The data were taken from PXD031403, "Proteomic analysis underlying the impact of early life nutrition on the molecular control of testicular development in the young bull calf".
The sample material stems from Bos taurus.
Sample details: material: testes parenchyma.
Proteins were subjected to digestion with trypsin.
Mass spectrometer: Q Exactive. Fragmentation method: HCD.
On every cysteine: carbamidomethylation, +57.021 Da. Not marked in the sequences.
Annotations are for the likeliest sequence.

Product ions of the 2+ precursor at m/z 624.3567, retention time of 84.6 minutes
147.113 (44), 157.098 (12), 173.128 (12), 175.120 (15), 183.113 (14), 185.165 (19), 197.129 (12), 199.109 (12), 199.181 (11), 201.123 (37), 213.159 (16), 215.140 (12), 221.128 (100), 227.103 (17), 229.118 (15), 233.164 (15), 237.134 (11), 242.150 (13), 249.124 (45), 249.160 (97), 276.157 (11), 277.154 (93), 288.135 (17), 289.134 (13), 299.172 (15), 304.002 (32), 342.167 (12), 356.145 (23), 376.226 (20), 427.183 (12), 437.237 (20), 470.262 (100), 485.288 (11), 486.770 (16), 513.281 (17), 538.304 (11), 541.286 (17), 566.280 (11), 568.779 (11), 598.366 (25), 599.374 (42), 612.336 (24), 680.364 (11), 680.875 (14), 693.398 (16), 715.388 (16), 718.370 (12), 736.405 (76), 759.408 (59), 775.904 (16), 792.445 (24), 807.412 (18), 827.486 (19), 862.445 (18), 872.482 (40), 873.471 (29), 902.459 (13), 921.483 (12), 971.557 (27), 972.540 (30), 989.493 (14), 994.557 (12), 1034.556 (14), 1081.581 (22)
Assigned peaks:
147.113  y1
249.160  a2
276.157  y2
277.154  b2
376.226  b3
470.262  y4
612.336  y6
759.408  y7
872.482  y8
971.557  y9
972.540  b9
Best candidate: LYVLFAAPPEK
ID confidence: very high
Could also be: none in contention
Theoretical neutral mass: 1246.6962 Da
Matched intensity: 34%
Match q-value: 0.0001
Neutral mass: 1246.699 Da